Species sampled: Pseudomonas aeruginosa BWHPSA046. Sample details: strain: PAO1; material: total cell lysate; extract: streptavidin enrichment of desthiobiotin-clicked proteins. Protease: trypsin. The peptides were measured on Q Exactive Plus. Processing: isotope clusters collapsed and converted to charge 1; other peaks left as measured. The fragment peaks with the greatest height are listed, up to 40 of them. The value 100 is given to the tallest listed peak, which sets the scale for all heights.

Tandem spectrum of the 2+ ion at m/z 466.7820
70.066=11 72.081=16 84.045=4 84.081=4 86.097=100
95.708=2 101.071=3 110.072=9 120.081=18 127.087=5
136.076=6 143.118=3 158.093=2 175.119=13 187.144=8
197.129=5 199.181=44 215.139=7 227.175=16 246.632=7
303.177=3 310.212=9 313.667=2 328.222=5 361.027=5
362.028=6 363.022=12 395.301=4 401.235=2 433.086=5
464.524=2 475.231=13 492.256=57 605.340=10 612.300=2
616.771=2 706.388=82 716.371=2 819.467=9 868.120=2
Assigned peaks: 175.12 (y1+ +R) | 492.26 (y4+ +PGY) | 246.63 (y4++) | 605.34 (y5+ +L) | 303.18 (y5++) | 706.39 (y6+ +T) | 819.47 (y7+ +L) | 227.18 (b2+ +LL) | 328.22 (b3+ +T) | 158.09 (y1-NH3+) | 475.23 (y4-NH3+) | 401.24 (y7-H2O++) | 310.21 (b3-H2O+) | 199.18 (a2+) | 187.14 (int(LT-CO)) | 197.13 (int(LT-H2O)) | 215.14 (int(LT)) | 70.07 (imm P) | 86.10 (imm L/I) | 136.08 (imm Y)
Call: LLTLPGYR
Estimated probability: 0.95
Other possibilities: none in contention
Modified residues: none | Molecular formula: C44H73N11O11 | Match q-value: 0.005 | Residues the ladder does not order: P5-Y7